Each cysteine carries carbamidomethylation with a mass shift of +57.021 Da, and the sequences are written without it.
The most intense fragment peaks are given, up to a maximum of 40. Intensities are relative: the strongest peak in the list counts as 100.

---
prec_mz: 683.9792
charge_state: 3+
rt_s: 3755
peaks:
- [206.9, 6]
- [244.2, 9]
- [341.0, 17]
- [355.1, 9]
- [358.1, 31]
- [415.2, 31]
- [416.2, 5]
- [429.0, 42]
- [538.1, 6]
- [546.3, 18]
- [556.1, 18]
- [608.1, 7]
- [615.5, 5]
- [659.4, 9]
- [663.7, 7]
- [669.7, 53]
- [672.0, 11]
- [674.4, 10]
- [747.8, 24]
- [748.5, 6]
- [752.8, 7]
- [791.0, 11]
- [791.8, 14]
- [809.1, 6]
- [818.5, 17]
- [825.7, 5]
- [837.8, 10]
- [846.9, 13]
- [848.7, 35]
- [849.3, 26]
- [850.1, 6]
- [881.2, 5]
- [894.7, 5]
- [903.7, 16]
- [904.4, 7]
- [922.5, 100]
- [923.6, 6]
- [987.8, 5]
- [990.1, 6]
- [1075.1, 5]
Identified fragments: 244.2 y_2 | 358.1 y_3 | 415.2 y_4 | 546.3 y_5 | 659.4 y_6 | 674.4 y_14^2+ | 747.8 y_15^2+ | 791.8 y_16^2+ | 848.7 y_17^2+ | 922.5 y_18^2+ | 206.9 b_1 | 556.1 b_4 | 752.8 b_14^2+ | 818.5 b_15^2+ | 846.9 b_16^2+ | 903.7 b_17^2+ | 837.8 b_16-H2O^2+ | 416.2 y_4 isotope
Top candidate: (carb)-YFDSFGDLSSASAIMGNPK
P(correct): 80%
Also possible: -
Measured neutral mass: 2048.916 Da

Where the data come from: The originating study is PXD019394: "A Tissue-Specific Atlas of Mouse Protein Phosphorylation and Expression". The sample analysed here came from Mus musculus. Conditions of this sample: run type: fraction series; material: testis; extract: phosphopeptides, SCX-IMAC enrichment; fraction: 2. Proteins were proteolysed with trypsin. The instrument in this experiment was LTQ Orbitrap; ions were fragmented by CID. Fragments were measured at unit resolution, so match them within 0.5 m/z.